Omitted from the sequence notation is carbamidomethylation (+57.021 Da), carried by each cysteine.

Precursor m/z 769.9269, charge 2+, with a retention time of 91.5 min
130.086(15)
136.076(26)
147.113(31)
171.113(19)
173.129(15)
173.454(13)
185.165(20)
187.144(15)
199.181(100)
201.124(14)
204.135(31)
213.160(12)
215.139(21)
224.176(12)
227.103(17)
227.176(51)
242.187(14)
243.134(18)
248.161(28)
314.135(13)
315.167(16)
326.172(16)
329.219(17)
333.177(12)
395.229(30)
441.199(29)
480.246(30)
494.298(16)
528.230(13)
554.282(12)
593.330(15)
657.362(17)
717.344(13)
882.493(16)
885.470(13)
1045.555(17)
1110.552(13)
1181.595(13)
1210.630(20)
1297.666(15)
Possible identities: {"KLSPEVDIYVFTK": "99%"}
PTMs: none
Calculated mass: 1537.8392 Da
Explained intensity: 45%
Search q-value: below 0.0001
Order taken from the database: K1-L2, P4-V6, D7-I8
Peak identities: 130.086 [y1-NH3], 136.076 [imm(Y)], 147.113 [y1], 224.176 [b2-H2O], 242.187 [b2], 248.161 [y2], 314.135 [int(SPE)], 326.172 [int(PEV)], 329.219 [b3], 395.229 [y3], 441.199 [int(PEVD)], 494.298 [y4], 554.282 [int(PEVDI)], 657.362 [y5], 717.344 [int(PEVDIY)], 882.493 [b8], 885.470 [y7], 1045.555 [b9], 1210.630 [y10], 1297.666 [y11]

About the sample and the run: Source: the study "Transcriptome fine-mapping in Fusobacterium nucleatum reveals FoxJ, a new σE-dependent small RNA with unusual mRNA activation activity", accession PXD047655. Organism: Fusobacterium nucleatum subsp. nucleatum ATCC 23726. Sample conditions: strain: ATCC 23726; material: cells; genome: NZ_CP028109.1. The protease used was trypsin. Instrument: Orbitrap Fusion, HCD.